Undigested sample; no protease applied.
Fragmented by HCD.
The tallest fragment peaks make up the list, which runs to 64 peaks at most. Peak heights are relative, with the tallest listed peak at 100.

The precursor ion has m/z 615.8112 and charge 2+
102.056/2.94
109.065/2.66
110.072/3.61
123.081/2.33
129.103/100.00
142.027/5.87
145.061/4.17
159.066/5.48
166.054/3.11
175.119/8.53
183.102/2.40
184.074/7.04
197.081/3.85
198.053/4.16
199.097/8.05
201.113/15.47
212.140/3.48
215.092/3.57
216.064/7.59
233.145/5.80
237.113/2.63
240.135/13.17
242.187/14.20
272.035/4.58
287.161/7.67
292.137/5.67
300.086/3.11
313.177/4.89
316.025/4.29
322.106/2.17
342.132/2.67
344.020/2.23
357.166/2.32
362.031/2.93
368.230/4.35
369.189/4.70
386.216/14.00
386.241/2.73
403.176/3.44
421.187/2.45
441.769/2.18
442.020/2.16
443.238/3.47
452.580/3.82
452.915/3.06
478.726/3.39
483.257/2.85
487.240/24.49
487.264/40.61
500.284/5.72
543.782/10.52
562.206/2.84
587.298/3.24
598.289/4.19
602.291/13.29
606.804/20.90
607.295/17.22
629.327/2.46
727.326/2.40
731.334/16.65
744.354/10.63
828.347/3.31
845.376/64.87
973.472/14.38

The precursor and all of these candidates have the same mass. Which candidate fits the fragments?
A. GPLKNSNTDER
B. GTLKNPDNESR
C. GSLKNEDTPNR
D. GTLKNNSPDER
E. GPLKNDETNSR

Candidate C, GSLKNEDTPNR. Matched ions (b and y): 2 for A, 2 for B, 15 for C, 2 for D and 2 for E.

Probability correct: 99%
Annotated peaks:
- immonium E, 102.06
- b_2, 145.06
- y_1, 175.12
- b_3-H2O, 240.14
- internal LK, 242.19
- y_6-H2O++, 357.17
- b_4-H2O, 368.23
- y_3-NH3, 369.19
- y_3, 386.22
- b_4, 386.24
- y_8-NH3++, 478.73
- b_5-NH3, 483.26
- y_8++, 487.24
- y_4, 487.26
- b_5, 500.28
- y_9++, 543.78
- y_10++, 587.30
- y_5, 602.29
- prec-H2O++, 606.80
- prec-NH3++, 607.30
- b_6, 629.33
- b_7-NH3, 727.33
- y_6, 731.33
- b_7, 744.35
- y_7-NH3, 828.35
- y_7, 845.38
- y_8, 973.47